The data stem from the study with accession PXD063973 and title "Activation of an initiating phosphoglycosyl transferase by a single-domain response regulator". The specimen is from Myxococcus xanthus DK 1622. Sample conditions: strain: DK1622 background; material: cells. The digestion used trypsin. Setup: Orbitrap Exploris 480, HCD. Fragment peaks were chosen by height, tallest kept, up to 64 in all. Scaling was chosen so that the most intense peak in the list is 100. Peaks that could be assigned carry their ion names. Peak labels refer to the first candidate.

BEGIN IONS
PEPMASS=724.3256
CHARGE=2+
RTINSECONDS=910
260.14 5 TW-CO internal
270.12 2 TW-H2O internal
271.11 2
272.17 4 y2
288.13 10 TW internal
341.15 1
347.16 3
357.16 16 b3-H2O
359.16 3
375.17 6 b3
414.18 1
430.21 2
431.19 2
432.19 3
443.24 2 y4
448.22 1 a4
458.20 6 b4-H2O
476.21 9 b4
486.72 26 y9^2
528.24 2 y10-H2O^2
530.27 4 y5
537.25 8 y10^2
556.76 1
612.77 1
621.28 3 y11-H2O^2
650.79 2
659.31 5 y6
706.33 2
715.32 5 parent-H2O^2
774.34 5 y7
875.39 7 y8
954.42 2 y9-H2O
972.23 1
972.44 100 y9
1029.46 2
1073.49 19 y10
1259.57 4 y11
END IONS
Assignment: STWTPTDESGNPR
How sure: secure, 99%
Molecular formula: C60H90N18O24; Explained intensity: 90%; Bond coverage: 9 of 12; Protein match: Pseudouridine synthase (rluB, Q1D5Q2); Protein positions: 677-689; Species: Myxococcus xanthus